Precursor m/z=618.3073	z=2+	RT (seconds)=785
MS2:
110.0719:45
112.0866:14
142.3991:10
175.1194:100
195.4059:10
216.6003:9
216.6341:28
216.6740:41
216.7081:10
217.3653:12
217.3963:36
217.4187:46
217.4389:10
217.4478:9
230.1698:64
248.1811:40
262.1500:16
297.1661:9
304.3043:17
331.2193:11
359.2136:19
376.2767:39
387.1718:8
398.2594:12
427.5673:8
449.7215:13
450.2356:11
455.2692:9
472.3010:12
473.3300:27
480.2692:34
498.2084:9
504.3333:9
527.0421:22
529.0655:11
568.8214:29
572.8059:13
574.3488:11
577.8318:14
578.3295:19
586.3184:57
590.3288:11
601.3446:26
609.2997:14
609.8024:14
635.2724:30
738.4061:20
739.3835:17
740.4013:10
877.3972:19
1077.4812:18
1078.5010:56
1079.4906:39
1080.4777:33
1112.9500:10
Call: [TMT6plex]-ELEHC[Carbamidomethyl]YR
ID confidence: 0.95
Modifications: a TMT 6/10/11-plex tag on the N-terminus and carbamidomethylation on C5
Elemental formula: C50[13C]4H83N14[15N]O16S
Theoretical neutral mass: 1234.5967 Da
Share of listed intensity explained: 33%
Bonds covered: 6 of 6
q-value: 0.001
Protein match: HECT and RLD domain containing E3 ubiquitin protein ligase family member 1 (Herc1, A0A0G2JTT6)
Protein positions: 3582-3588
Species: Rattus norvegicus
Neutral mass: 1234.600 Da
Stretches of unproven order: none
Marked peaks: y(1) at 175.12, y(3) at 498.21, y(4) at 635.27, y(6) at 877.40, b(1) at 359.21, b(2) at 472.30, b(3) at 601.34, b(4) at 738.41, b(5)++ at 449.72, a(1) at 331.22, parent-H2O++ at 609.30, parent-NH3++ at 609.80, imm(H) at 110.07, imm(R-NH3) at 112.09, tag ion at 230.17

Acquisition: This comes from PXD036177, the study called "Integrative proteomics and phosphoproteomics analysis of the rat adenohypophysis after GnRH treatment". Taxonomy: Rattus norvegicus. Adenohypophysis lysed in 8 M urea, reduced, alkylated, trypsin digested, TMT labelled, high-pH reverse-phase fractionated, IMAC phosphopeptide enrichment; EASY-nLC 1200 nanoLC coupled to Q Exactive HF-X, DDA, MaxQuant. Sample conditions: material: adenohypophysis; multiplexed conditions: negative control and GnRH (gonadorelin) treated. Proteolysis: trypsin. Fragmentation: HCD.